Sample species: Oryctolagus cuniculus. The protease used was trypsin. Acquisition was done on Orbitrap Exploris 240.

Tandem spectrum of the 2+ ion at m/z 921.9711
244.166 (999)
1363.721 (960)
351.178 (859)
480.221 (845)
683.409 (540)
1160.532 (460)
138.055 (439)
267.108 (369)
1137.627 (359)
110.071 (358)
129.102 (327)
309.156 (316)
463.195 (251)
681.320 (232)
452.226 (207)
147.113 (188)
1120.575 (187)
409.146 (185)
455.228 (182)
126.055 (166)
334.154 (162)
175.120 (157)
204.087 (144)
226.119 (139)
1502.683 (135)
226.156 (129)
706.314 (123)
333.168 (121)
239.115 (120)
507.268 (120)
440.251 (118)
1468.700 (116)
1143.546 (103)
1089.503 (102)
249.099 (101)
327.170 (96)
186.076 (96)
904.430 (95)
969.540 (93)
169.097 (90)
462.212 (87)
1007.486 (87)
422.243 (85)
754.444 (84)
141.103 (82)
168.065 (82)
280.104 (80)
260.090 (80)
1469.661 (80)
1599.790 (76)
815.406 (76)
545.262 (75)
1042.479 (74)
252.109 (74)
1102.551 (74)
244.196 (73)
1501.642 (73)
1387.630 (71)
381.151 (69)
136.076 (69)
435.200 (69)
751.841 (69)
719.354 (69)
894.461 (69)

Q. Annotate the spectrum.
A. 147.113 y1 +K, 244.166 y2 +P, 683.409 y7, 754.444 y8 +A, 969.540 y11 +SGA, 1137.627 y13 +PA, 1363.721 y15 +PE, 815.406 y17²⁺ +HE, 351.178 b3 +VNH, 480.221 b4 +E, 706.314 b6 +PE, 1089.503 b11, 1160.532 b12 +A, 1599.790 b17, 129.102 y1-H2O, 226.156 y2-H2O, 333.168 b3-H2O, 334.154 b3-NH3, 462.212 b4-H2O, 463.195 b4-NH3, 1468.700 b16-H2O, 1469.661 b16-NH3, 452.226 a4, 141.103 PA-CO internal, 169.097 PA internal, 226.119 APG internal, 239.115 HE-CO internal, 249.099 HE-H2O internal, 252.109 NH internal, 267.108 HE internal, 381.151 NHE internal, 440.251 PGATI internal, 455.228 PASGAA internal, 110.071 immonium H

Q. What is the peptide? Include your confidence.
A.
#1 VNHEPEPASGAAPGATIPK (confidence 99%)

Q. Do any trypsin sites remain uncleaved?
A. Missed cleavages: none.

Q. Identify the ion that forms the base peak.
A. m/z 244.166 represents y2, namely the last 2 residues (PK), charge 1+.

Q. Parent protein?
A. Bridging integrator 1 (BIN1, G1T894), residues 273 to 291.